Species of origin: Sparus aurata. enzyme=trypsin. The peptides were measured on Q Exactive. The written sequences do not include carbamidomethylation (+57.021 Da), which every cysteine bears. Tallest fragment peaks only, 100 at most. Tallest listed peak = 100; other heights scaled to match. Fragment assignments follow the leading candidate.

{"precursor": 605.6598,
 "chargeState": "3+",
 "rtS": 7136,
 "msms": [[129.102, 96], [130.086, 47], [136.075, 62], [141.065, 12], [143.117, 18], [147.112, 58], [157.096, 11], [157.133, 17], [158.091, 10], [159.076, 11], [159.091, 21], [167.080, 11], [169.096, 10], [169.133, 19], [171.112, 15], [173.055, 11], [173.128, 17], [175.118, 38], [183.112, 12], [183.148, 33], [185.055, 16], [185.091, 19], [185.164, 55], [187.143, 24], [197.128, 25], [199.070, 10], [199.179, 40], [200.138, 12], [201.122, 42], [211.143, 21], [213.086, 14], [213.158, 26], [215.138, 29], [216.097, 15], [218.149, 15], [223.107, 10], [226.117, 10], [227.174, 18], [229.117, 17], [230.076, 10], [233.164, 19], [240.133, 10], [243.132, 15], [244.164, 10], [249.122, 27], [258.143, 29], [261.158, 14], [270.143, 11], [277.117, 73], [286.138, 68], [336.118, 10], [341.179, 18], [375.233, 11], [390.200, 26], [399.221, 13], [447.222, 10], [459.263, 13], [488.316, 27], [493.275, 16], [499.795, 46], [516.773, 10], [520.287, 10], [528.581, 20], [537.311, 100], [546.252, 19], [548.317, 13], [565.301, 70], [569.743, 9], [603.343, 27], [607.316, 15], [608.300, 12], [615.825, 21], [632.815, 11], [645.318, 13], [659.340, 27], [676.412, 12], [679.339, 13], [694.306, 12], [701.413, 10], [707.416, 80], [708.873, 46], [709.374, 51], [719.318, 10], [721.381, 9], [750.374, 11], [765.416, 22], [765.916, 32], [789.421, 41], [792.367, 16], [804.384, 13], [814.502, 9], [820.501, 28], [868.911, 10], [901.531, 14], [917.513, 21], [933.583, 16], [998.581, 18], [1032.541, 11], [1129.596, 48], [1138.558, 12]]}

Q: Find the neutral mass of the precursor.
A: 1813.958 Da = 3 × (m/z − 1.00728).

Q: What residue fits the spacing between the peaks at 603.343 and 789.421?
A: Subtraction gives 186.078, which matches the residue mass of tryptophan (W) (186.079).

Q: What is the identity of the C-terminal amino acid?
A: R (arginine).

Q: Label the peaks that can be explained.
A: 175.12 = y_1 +R, 375.23 = y_3 +LS, 488.32 = y_4 +I, 603.34 = y_5 +D, 789.42 = y_6 +W, 917.51 = y_7 +K, 459.26 = y_7++, 1032.54 = y_8 +D, 516.77 = y_8++, 1129.60 = y_9 +P, 565.30 = y_9++, 615.83 = y_10++ +T, 659.34 = y_11++ +S, 708.87 = y_12++ +V, 765.42 = y_13++ +I, 173.06 = b_2 +GD, 286.14 = b_3 +I, 399.22 = b_4 +I, 158.09 = y_1-NH3, 607.32 = y_10-NH3++, 258.14 = a_3, 341.18 = internal PDK, 159.09 = immonium W, 709.37 = y_12++ 13C, 765.92 = y_13++ 13C

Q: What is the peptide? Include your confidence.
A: GDIIVSTPDKWDILSR, confident

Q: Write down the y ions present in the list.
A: y1, y3, y4, y5, y6, y7, y8, y9, y10, y11, y12 and y13.

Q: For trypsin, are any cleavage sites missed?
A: 1 missed, following K10.